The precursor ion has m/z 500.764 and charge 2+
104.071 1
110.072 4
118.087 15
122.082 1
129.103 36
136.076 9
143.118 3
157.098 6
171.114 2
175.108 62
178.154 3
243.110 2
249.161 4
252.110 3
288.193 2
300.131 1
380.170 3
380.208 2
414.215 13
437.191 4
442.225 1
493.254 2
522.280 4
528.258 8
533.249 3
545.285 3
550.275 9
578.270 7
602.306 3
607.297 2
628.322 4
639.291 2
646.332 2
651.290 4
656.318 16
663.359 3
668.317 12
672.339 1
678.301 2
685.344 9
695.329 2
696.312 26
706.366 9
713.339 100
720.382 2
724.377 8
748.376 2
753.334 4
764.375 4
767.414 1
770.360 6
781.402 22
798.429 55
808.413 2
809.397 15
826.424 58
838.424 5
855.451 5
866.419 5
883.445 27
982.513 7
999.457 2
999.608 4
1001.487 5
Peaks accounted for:
118.087	y1
175.108	y2
288.193	y3
724.377	y7
414.215	b3
528.258	b4
656.318	b5
713.339	b6
826.424	b7
883.445	b8
442.225	b8++
157.098	y2-H2O
639.291	b5-NH3
695.329	b6-H2O
696.312	b6-NH3
808.413	b7-H2O
809.397	b7-NH3
866.419	b8-NH3
249.161	a2
628.322	a5
685.344	a6
798.429	a7
855.451	a8
143.118	int(GI-CO)
171.114	int(GI)
243.110	int(NQ)
252.110	int(HN)
300.131	int(NQG)
380.170	int(HNQ)
437.191	int(HNQG)
493.254	int(LHNQ)
110.072	immonium H
136.076	immonium Y
Shortlist:
1. YLHNQGIGV, confident, 99%
Modifications: none; Elemental formula: C45H69N13O13; Theoretical neutral mass: 999.5138 Da; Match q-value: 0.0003; Organism: Homo sapiens; Measured neutral mass: 999.513 Da

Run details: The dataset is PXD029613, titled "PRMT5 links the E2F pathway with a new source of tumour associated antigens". The sample analysed here came from Homo sapiens. Experimental condition: strain: HCT116; material: colon cancer cells. Enzyme field: none; sample not digested. The instrument used was Orbitrap Fusion Lumos.